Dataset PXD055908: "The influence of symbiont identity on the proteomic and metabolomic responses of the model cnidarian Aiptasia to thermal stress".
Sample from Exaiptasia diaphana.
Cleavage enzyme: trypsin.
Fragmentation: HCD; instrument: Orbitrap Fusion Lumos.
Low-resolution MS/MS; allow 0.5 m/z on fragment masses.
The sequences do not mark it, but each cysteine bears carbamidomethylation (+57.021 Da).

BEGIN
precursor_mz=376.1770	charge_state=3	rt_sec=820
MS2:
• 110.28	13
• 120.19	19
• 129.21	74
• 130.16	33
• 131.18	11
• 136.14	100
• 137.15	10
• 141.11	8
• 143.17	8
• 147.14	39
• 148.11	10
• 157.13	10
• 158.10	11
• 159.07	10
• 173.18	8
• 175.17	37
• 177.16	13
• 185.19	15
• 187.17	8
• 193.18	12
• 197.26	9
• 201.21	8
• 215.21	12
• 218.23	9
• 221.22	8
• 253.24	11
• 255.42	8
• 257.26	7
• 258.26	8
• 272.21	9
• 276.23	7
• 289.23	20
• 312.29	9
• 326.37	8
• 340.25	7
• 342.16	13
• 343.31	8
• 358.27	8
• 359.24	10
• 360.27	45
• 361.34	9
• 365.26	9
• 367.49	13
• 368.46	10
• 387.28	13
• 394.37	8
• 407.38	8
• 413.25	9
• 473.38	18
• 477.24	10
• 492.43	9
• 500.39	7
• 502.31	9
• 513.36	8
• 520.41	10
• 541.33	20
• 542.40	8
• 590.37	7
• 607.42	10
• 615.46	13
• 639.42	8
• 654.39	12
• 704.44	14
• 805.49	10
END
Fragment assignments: [(147.14, "y1"), (218.23, "y2"), (365.26, "y3"), (502.31, "y4"), (704.44, "y6"), (805.49, "y7"), (221.22, "b2"), (129.21, "y1-H2O"), (201.21, "y2-NH3"), (394.37, "y7-H2O^2"), (193.18, "a2"), (120.19, "imm. F"), (136.14, "imm. Y")]
Proposed sequence: YGTTSDHFAK
Certainty: confident, 99%
Modifications: none | Chemical formula: C50H71N13O17 | Calculated monoisotopic mass: 1125.5091 Da | Error: +0.1 ppm | Matched intensity: 35% | Backbone bonds with an ion: 7 of 9 | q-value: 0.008 | Protein: Sterol carrier protein 2 (A0A913X1P3) | Position in protein: 165-174 | Observed mass: 1125.509 Da